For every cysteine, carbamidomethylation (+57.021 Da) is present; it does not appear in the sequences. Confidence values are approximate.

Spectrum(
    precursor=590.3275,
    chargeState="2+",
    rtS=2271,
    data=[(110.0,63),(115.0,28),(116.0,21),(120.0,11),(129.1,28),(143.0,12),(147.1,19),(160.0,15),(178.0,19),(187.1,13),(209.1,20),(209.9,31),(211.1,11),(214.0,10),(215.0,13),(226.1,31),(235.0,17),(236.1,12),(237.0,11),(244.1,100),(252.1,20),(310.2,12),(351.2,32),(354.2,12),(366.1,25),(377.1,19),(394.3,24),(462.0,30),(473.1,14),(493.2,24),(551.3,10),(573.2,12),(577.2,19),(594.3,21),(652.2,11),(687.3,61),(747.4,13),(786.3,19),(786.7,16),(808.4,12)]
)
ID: [Carbamyl]-VNHVTLTQPK
How sure: moderate, 65%
Observed mass: 1178.640 Da
Annotated peaks:
  147.1 y1+
  244.1 y2+
  473.1 y4+
  687.3 y6+
  786.3 y7+
  462.0 y8++
  143.0 b1+
  493.2 b4+
  594.3 b5+
  808.4 b7+
  129.1 y1-H2O+
  226.1 y2-H2O+
  354.2 y3-H2O+
  377.1 b3-NH3+
  577.2 b5-NH3+
  115.0 a1+
  366.1 a3+
  110.0 imm H

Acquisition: The proteins had been digested by trypsin. Spectra were acquired by HCD fragmentation. Fragment m/z values are accurate only to about 0.5.